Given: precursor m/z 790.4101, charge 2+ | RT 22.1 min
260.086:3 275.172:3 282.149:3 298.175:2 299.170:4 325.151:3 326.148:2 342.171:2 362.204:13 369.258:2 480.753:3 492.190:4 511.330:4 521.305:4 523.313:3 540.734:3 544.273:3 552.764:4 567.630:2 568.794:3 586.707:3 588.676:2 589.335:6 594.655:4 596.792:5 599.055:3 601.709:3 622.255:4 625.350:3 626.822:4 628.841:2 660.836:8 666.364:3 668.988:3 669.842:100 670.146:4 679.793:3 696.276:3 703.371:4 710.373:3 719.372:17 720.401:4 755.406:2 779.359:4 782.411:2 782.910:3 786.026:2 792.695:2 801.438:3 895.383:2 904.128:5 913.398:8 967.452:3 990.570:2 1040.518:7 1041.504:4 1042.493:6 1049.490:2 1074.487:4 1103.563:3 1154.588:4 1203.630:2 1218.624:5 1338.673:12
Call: AAVPSIKYC(cam)LDSGAK
Posterior probability: 0.99
Mods: carbamidomethylation on C9 | Mass error: -1.2 ppm | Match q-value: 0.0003 | From protein: Phosphoglycerate kinase (PGK1, B7TJ13) | Residues: 42-56
Annotated peaks:
260.086 3 DSG internal
275.172 3 y3
282.149 3 unassigned
298.175 2 PSI internal
299.170 4 unassigned
325.151 3 unassigned
326.148 2 unassigned
342.171 2 unassigned
362.204 13 y4
369.258 2 unassigned
480.753 3 unassigned
492.190 4 unassigned
511.330 4 unassigned
521.305 4 b6-H2O
523.313 3 unassigned
540.734 3 unassigned
544.273 3 unassigned
552.764 4 unassigned
567.630 2 unassigned
568.794 3 y10-H2O^2+
586.707 3 unassigned
588.676 2 unassigned
589.335 6 PSIKY internal
594.655 4 unassigned
596.792 5 unassigned
599.055 3 unassigned
601.709 3 unassigned
622.255 4 unassigned
625.350 3 unassigned
626.822 4 unassigned
628.841 2 unassigned
660.836 8 y12-H2O^2+
666.364 3 unassigned
668.988 3 unassigned
669.842 100 y12^2+
670.146 4 unassigned
679.793 3 unassigned
696.276 3 unassigned
703.371 4 unassigned
710.373 3 y13-H2O^2+
719.372 17 y13^2+
720.401 4 unassigned
755.406 2 unassigned
779.359 4 unassigned
782.411 2 unassigned
782.910 3 unassigned
786.026 2 unassigned
792.695 2 unassigned
801.438 3 unassigned
895.383 2 unassigned
904.128 5 unassigned
913.398 8 y8
967.452 3 unassigned
990.570 2 unassigned
1040.518 7 unassigned
1041.504 4 y9
1042.493 6 unassigned
1049.490 2 unassigned
1074.487 4 unassigned
1103.563 3 unassigned
1154.588 4 y10
1203.630 2 unassigned
1218.624 5 b11
1338.673 12 y12

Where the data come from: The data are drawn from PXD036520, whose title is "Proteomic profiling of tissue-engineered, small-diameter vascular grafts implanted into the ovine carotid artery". Sample origin: Ovis aries. Protease for the digest: trypsin. Mass spectrometer used: timsTOF Pro.